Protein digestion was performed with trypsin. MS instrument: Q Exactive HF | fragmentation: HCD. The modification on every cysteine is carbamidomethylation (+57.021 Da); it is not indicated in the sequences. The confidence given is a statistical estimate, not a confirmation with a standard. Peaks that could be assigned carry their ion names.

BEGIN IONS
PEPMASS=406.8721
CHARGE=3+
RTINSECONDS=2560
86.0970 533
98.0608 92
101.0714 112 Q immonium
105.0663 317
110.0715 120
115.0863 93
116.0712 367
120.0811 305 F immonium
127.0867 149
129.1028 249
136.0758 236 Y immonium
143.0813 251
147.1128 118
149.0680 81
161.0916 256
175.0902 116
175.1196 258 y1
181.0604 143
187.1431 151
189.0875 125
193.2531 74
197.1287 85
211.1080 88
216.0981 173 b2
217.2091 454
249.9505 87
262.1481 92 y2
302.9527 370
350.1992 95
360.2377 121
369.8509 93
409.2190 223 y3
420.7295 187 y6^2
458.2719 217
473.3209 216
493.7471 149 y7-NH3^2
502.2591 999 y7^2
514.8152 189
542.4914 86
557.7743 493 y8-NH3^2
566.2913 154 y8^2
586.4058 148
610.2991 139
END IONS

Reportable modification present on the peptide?
Nope.

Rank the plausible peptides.
SQYRQFFSR - confident, 99%

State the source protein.
RNA-binding protein 27 (RBM27, Q9P2N5), residues 502 to 510.